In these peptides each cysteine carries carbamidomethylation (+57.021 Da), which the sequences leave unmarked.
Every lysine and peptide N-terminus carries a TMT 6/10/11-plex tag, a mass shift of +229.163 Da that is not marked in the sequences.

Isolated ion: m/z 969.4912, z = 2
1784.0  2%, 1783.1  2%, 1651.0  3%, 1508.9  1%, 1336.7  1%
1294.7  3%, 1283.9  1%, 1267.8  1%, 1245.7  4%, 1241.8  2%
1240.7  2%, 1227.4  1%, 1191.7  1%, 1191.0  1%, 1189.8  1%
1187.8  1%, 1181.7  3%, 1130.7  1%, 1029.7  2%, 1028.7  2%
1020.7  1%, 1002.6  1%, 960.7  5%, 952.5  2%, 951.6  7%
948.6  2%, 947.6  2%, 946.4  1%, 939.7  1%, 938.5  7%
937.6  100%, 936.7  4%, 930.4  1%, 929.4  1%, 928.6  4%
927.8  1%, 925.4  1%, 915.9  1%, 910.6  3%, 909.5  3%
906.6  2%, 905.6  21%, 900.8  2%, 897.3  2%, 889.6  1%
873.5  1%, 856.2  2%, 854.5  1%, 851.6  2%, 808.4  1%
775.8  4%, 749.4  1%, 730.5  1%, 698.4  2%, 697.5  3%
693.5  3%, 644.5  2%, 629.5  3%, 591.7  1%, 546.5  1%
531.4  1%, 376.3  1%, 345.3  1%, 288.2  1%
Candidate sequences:
#1 DM[Oxidation]YSFLQDM[Oxidation]GLK, probability 90%
Formula: C80[13C]8H138N16[15N]2O26S2; Calculated monoisotopic mass: 1936.9680 Da; Matched intensity: 7%; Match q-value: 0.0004; Protein's organism: Bos taurus; Order not fixed by the main ion series: D1-L6, Q7-D8, M9-K12
Peak annotations:
960.7: p-H2O^2
936.7: y6
1245.7: b8
693.5: y4

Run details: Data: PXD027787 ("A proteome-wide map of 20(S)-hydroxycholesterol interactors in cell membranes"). The sample material stems from Mus musculus. A biotinylated, photoreactive chemoproteomics probe mimicking the osteogenic oxysterol 20(S)-hydroxycholesterol was used to map its protein interactors in membranes of living mouse fibroblasts. Probe pulldowns with competition by 20(S)-hydroxycholesterol and related sterols were quantified by TMT multiplexing or label-free analysis. The sample: strain: NIH3T3; material: cell lysate; extract: biotinylated 20(S)-hydroxycholesterol probe pulldown; method: TMT10plex labelling, real-time search. The digestion used trypsin. Spectra were acquired by CID fragmentation. Expect fragment mass errors of up to 0.5 m/z.